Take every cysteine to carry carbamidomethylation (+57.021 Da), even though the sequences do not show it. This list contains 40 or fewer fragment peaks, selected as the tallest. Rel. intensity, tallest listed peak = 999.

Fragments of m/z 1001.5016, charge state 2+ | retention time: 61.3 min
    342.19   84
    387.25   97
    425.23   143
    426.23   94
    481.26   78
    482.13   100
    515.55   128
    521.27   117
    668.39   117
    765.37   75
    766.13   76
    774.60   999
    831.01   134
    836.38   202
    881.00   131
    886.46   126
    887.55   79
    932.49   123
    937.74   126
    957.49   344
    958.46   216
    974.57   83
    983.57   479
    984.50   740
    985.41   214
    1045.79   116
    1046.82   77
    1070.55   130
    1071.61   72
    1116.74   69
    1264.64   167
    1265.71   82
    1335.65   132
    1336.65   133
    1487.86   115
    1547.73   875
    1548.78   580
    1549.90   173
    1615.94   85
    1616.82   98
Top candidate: LEVIPDAGHLANQEQPDR
Probability: 99%
Theoretical neutral mass: 2000.9916 Da
Backbone bonds with an ion: 9 of 17
Source protein: Hydrolase, alpha/beta fold family (MXAN_3278, Q1D796)
Protein positions: 231-248
Ions assigned:
    342.19   84 (b3+)
    387.25   97 (y3+)
    425.23   143 (none)
    426.23   94 (none)
    481.26   78 (none)
    482.13   100 (none)
    515.55   128 (none)
    521.27   117 (none)
    668.39   117 (y12++)
    765.37   75 (y14-H2O++)
    766.13   76 (none)
    774.60   999 (y14++)
    831.01   134 (y15++)
    836.38   202 (none)
    881.00   131 (none)
    886.46   126 (y7+)
    887.55   79 (y7+ 13C)
    932.49   123 (b9+)
    937.74   126 (none)
    957.49   344 (y8+)
    958.46   216 (y8+ 13C)
    974.57   83 (none)
    983.57   479 (none)
    984.50   740 (none)
    985.41   214 (none)
    1045.79   116 (none)
    1046.82   77 (none)
    1070.55   130 (y9+)
    1071.61   72 (y9+ 13C)
    1116.74   69 (b11+)
    1264.64   167 (y11+)
    1265.71   82 (y11+ 13C)
    1335.65   132 (y12+)
    1336.65   133 (y12+ 13C)
    1487.86   115 (b14+)
    1547.73   875 (y14+)
    1548.78   580 (y14+ 13C)
    1549.90   173 (none)
    1615.94   85 (b15+)
    1616.82   98 (b15+ 13C)

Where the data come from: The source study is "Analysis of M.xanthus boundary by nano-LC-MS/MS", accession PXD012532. The sample is from Myxococcus xanthus DK 1622. Conditions of this sample: strain: DK1622; material: colony cells from interaction zone; medium: CTT agar (1.5%); pairing: wild type with wild type (non-boundary); genotype: wild type. The protease used was trypsin. Acquisition details: instrument LTQ Orbitrap Velos, fragmentation CID. Fragment masses are of low resolution, good to about 0.5 m/z.